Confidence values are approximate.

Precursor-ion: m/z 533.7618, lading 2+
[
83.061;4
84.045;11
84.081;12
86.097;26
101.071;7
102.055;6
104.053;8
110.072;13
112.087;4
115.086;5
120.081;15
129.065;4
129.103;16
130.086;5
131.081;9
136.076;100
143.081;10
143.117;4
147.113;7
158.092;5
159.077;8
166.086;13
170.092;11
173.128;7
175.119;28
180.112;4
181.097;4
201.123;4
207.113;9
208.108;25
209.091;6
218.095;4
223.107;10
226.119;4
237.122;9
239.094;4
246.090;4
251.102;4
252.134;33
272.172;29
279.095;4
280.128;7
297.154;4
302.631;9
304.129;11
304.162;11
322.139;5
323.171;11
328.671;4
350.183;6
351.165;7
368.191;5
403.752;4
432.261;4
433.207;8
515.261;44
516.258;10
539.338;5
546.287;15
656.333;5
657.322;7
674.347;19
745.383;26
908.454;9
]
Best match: ASYAQLEER, almost certain
Chemical formula: C45H71N13O17; Calculated mass: 1065.5091 Da; Precursor error: -0.0 ppm; Explained intensity: 46%; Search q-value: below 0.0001; Protein match: Golgin subfamily A (EmuJ_000517600, A0A068Y3Z7); Location: 900-908; Protein's organism: Echinococcus multilocularis
Peaks accounted for:
[
83.061;4 = unknown
84.045;11 = Imm-E-H2O
84.081;12 = unknown
86.097;26 = Imm-L/I
101.071;7 = Imm-Q
102.055;6 = Imm-E
104.053;8 = unknown
110.072;13 = unknown
112.087;4 = Imm-R-NH3
115.086;5 = unknown
120.081;15 = unknown
129.065;4 = unknown
129.103;16 = unknown
130.086;5 = unknown
131.081;9 = a2
136.076;100 = Imm-Y
143.081;10 = unknown
143.117;4 = unknown
147.113;7 = unknown
158.092;5 = y1-NH3
159.077;8 = b2
166.086;13 = unknown
170.092;11 = unknown
173.128;7 = unknown
175.119;28 = y1
180.112;4 = unknown
181.097;4 = unknown
201.123;4 = unknown
207.113;9 = unknown
208.108;25 = unknown
209.091;6 = unknown
218.095;4 = unknown
223.107;10 = int. SY-CO
226.119;4 = unknown
237.122;9 = unknown
239.094;4 = unknown
246.090;4 = unknown
251.102;4 = int. SY
252.134;33 = unknown
272.172;29 = unknown
279.095;4 = unknown
280.128;7 = unknown
297.154;4 = unknown
302.631;9 = unknown
304.129;11 = b3-H2O
304.162;11 = y2
322.139;5 = b3
323.171;11 = unknown
328.671;4 = y5-H2O^2+
350.183;6 = unknown
351.165;7 = unknown
368.191;5 = unknown
403.752;4 = unknown
432.261;4 = unknown
433.207;8 = y3
515.261;44 = unknown
516.258;10 = unknown
539.338;5 = unknown
546.287;15 = y4
656.333;5 = y5-H2O
657.322;7 = y5-NH3
674.347;19 = y5
745.383;26 = y6
908.454;9 = y7
]

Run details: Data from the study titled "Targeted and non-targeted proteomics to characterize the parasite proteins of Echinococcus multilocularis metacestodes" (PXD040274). The sample comes from Echinococcus multilocularis. Conditions of this sample: material: metacestode vesicle tissue; method: nanoLC C18, Q Exactive, data-dependent label-free. enzyme=trypsin. Peptide fragmentation: HCD.